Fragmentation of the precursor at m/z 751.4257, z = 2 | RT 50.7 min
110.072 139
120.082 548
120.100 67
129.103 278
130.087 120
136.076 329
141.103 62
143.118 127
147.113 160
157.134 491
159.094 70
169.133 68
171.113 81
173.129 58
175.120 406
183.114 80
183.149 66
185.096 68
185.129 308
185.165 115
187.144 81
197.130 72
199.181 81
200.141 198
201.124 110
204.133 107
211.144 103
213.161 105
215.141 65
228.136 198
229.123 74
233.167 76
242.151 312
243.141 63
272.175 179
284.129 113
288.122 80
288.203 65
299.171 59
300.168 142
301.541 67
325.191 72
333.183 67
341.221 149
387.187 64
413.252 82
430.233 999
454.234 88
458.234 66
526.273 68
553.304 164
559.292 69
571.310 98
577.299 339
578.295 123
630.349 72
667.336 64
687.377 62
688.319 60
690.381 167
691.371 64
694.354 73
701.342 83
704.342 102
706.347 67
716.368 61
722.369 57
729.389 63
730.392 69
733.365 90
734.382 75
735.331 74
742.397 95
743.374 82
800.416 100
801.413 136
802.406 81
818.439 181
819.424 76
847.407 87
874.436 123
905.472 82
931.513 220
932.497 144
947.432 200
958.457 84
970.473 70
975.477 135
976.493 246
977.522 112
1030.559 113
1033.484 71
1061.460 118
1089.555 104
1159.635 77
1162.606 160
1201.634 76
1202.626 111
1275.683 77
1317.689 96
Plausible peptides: {"ALGTEVIQLFPE[Carbamidomethyl]K": "75%"}
Precursor neutral mass: 1500.837 Da
Explained peaks:
| m/z | ion |
|---|---|
| 430.233 | y3+ |
| 120.082 | imm F |
| 157.134 | a2+ |
| 577.299 | y4+ |
| 242.151 | b3+ |
| 185.129 | b2+ |
| 129.103 | y1-H2O+ |
| 931.513 | y7+ |
| 818.439 | y6+ |
| 690.381 | y5+ |
| 553.304 | b6-H2O+ |
| 147.113 | y1+ |
| 341.221 | internal VIQ |
| 801.413 | y6-NH3+ |
| 130.087 | y1-NH3+ |
| 571.310 | b6+ |
| 1317.689 | y11+ |
| 454.234 | b5-H2O+ |
| 288.122 | internal GTE |
| 1159.635 | y9+ |
| 325.191 | b4-H2O+ |
| 559.292 | y4-H2O+ |
| 387.187 | internal GTEV |

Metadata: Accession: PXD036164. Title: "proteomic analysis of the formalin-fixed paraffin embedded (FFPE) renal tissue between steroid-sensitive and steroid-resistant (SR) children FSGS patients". Sample origin: Homo sapiens. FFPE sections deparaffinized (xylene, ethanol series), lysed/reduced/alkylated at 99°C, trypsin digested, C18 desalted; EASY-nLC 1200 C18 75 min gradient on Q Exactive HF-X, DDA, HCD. The sample: material: kidney biopsy, formalin-fixed paraffin-embedded; clinical group: focal segmental glomerulosclerosis (children). The proteins had been digested by trypsin. Spectra were acquired by HCD fragmentation.